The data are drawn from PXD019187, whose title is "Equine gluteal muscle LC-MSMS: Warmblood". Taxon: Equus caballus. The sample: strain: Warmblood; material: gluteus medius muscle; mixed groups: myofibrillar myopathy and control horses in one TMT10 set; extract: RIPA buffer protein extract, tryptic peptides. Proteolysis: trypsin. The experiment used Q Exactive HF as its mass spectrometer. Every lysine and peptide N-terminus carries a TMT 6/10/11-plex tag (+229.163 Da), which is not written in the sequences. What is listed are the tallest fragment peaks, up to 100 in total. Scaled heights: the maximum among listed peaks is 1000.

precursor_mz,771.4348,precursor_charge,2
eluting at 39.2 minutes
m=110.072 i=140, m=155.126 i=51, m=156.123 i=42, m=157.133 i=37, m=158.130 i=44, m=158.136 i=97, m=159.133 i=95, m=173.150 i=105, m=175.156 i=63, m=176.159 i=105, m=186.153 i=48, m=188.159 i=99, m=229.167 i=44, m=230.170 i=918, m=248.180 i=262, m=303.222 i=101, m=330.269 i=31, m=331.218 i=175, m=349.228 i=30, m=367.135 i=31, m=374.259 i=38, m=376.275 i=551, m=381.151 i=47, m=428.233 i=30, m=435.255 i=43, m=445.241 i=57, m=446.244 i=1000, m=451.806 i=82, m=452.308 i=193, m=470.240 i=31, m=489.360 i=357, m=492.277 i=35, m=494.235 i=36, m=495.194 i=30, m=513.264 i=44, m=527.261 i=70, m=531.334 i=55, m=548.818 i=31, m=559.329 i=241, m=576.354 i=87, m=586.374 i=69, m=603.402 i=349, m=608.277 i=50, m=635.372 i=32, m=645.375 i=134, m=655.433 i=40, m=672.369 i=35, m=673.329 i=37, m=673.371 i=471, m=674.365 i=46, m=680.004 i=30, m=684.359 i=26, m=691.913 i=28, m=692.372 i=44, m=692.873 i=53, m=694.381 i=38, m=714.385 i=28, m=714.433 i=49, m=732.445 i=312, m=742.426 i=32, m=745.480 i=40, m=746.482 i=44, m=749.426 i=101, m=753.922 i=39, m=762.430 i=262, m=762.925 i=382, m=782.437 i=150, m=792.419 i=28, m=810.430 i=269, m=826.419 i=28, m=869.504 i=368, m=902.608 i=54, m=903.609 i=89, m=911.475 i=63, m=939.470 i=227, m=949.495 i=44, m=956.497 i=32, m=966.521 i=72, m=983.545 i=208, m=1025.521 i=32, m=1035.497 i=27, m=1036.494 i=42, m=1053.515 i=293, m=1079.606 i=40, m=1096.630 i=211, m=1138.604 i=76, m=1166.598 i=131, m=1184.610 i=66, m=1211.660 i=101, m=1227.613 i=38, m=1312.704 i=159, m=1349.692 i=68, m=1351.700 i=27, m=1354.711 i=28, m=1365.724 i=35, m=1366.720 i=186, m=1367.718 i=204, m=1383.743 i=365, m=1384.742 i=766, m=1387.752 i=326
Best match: TDLNHENLK
Confidence: 99%
Theoretical neutral mass: 1540.8615 Da | Mass error: -4.2 ppm | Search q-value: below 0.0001 | Organism: Equus caballus | Neutral mass: 1540.855 Da | Residues whose order the peaks leave open: none
Fragment matches:
Imm-H	110.07
intact tag	230.17
a1	303.22
b1	331.22
y1	376.28
internal NHE	381.15
b2-H2O	428.23
y5 2+	435.26
b2	446.24
b6 2+	470.24
y2	489.36
y6 2+	492.28
internal LNHE	494.24
internal NHEN	495.19
b7 2+	527.26
a3	531.33
y7 2+	548.82
b3	559.33
y3-NH3	586.37
y3	603.40
a4	645.38
b4	673.37
y4-H2O	714.43
y4	732.45
precursor-H2O 2+	762.43
precursor-NH3 2+	762.93
a5	782.44
b5-H2O	792.42
b5	810.43
y5	869.50
a6	911.48
b6	939.47
y6-NH3	966.52
y6	983.55
a7	1025.52
b7-H2O	1035.50
b7-NH3	1036.49
b7	1053.52
y7-NH3	1079.61
y7	1096.63
a8	1138.60
b8	1166.60
y8	1211.66